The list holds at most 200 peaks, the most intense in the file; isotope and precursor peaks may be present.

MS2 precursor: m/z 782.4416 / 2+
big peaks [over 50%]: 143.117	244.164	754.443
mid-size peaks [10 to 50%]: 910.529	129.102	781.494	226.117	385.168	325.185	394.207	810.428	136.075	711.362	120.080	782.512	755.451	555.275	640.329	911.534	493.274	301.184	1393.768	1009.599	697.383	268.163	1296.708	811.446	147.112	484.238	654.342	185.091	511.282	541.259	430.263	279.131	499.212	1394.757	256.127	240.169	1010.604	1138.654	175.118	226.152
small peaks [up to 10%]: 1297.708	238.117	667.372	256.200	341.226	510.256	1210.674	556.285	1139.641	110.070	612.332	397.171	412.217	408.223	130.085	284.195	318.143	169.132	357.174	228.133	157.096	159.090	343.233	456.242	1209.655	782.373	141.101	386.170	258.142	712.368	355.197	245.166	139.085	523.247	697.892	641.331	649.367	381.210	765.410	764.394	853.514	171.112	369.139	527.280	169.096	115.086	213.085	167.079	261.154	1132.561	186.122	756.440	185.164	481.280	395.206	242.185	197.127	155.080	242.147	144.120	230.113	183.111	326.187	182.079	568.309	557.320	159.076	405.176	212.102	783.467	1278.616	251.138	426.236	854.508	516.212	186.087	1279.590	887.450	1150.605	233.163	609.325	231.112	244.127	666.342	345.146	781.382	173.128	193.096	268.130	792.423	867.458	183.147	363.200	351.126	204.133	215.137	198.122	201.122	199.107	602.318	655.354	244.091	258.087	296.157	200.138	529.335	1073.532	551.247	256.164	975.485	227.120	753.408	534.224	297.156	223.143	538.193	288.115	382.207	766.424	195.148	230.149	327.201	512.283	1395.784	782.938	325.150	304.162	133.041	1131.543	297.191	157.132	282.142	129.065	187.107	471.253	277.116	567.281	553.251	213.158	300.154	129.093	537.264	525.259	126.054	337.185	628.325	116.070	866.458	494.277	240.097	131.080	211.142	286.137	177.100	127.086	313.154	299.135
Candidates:
* [+57.0215]-LPSAEVGVPQVSVPK 0.85
PTMs: carbamidomethylation on the N-terminus; Chemical formula: C70H118N18O22; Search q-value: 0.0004; Measured neutral mass: 1562.869 Da
Ions assigned: 129.10 -> y1-H2O, 130.09 -> y1-NH3, 131.08 -> internal-SA-CO, 143.12 -> a1, 144.12 -> a1 isotope, 147.11 -> y1, 157.10 -> internal-VG, 159.08 -> internal-SA, 167.08 -> internal-PS-H2O, 169.10 -> internal-VS-H2O, 169.13 -> internal-VP-CO, 171.11 -> b1, 185.09 -> internal-PS, 187.11 -> internal-VS, 197.13 -> internal-VP, 198.12 -> internal-PQ-CO, 200.14 -> internal-QV-CO, 226.12 -> internal-PQ, 226.15 -> y2-H2O, 227.12 -> internal-PQ isotope, 228.13 -> internal-QV, 238.12 -> internal-PSA-H2O, 240.17 -> a2, 244.16 -> y2, 245.17 -> y2 isotope, 256.13 -> internal-PSA, 256.16 -> internal-VGV, 268.16 -> b2, 282.14 -> internal-AEV-H2O, 286.14 -> internal-EVG, 288.12 -> internal-SAE, 300.15 -> internal-AEV, 325.19 -> internal-VPQ, 326.19 -> internal-VPQ isotope, 327.20 -> a3, 337.19 -> b3-H2O, 343.23 -> y3, 355.20 -> b3, 357.17 -> internal-AEVG, 382.21 -> internal-GVPQ, 385.17 -> internal-PSAE, 386.17 -> internal-PSAE isotope, 408.22 -> b4-H2O, 412.22 -> internal-PQVS, 426.24 -> b4, 430.26 -> y4, 484.24 -> internal-PSAEV, 511.28 -> internal-PQVSV, 512.28 -> internal-PQVSV isotope, 527.28 -> a5, 529.34 -> y5, 537.26 -> b5-H2O, 541.26 -> internal-PSAEVG, 555.28 -> b5, 654.34 -> b6, 697.38 -> y14++, 711.36 -> b7, 712.37 -> b7 isotope, 754.44 -> y7, 755.45 -> y7 isotope, 792.42 -> b8-H2O, 810.43 -> b8, 853.51 -> y8, 910.53 -> y9, 911.53 -> y9 isotope, 1009.60 -> y10, 1010.60 -> y10 isotope, 1296.71 -> y13, 1297.71 -> y13 isotope, 1393.77 -> y14

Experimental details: Sample details: material: lung. Digestion: trypsin. Fragmented by HCD.